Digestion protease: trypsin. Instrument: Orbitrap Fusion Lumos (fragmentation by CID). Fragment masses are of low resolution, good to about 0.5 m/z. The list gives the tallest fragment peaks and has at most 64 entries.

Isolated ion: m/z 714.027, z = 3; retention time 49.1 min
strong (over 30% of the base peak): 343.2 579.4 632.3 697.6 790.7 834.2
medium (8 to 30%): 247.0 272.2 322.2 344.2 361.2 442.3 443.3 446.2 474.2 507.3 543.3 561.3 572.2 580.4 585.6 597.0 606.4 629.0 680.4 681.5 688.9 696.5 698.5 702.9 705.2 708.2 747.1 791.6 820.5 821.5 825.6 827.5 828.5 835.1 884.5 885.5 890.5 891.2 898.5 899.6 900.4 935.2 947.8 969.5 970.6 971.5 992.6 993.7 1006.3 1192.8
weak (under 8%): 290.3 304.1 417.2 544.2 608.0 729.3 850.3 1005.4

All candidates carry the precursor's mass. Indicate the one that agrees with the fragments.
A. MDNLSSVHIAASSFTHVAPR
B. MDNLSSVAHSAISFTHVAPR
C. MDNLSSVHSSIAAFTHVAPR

Option: C; peptide: MDNLSSVHSSIAAFTHVAPR. Matching the b and y ions to the spectrum gives 24 for A, 21 for B and 27 for C.

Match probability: 99%
Marked peaks:
b2+	247.0
y2+	272.2
y5++	290.3
y3+	343.2
b3+	361.2
y4+	442.3
y4+ isotope	443.3
a4+	446.2
b4+	474.2
b5-H2O+	543.3
b5+	561.3
y5+	579.4
y5+ isotope	580.4
y11++	585.6
y12++	629.0
y18+++	632.3
y6+	680.4
y6+ isotope	681.5
y13++	697.6
prec-H2O+++	708.2
b7-H2O+	729.3
y14++	747.1
y15++	790.7
y7+	827.5
y7+ isotope	828.5
y16++	834.2
b16++	850.3
b8+	884.5
y17++ or b17-H2O++	890.5
y8+	898.5
b17++	899.6
b18++	935.2
y18++	947.8
y9+	969.5
y9+ isotope	970.6
y19++	1005.4